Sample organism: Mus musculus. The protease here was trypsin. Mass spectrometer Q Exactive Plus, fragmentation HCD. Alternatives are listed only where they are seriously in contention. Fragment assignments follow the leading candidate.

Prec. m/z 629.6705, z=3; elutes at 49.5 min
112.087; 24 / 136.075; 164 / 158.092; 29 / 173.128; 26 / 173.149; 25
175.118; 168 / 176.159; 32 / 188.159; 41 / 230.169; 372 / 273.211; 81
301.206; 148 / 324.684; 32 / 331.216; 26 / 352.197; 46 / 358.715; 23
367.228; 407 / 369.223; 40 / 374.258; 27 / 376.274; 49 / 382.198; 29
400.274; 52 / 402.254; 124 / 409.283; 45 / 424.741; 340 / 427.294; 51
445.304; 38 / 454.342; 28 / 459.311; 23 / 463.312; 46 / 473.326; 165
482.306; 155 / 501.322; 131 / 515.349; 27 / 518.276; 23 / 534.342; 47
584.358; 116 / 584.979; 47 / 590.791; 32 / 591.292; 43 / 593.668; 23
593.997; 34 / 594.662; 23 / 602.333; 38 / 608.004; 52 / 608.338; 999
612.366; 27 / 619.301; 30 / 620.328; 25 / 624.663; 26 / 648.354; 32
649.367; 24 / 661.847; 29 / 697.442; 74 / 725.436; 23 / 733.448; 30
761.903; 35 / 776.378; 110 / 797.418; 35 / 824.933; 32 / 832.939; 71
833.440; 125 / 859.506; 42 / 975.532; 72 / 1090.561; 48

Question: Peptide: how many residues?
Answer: 12 residues long.

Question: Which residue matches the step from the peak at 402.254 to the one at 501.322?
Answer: Measured gap 99.068 versus residue mass 99.068: a match to valine (V).

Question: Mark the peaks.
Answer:
112.087,immonium R-NH3
136.075,immonium Y
158.092,y1-NH3
175.118,y1
230.169,cleaved tag
273.211,a1
301.206,b1
358.715,y4-NH3++
367.228,y4++
374.258,a2
402.254,b2
424.741,y5++
473.326,a3
501.322,b3
515.349,y2-NH3
584.358,b4-CH4SO
608.338,precursor-CH4SO+++
620.328,y8++
648.354,b4
697.442,b5-CH4SO
733.448,y4
975.532,b7-CH4SO
1090.561,b8-CH4SO

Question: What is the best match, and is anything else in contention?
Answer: [+229.1629]-ATVM[+15.9949]LYDDSNK[+229.1629]R
Assignment confidence: secure, 99%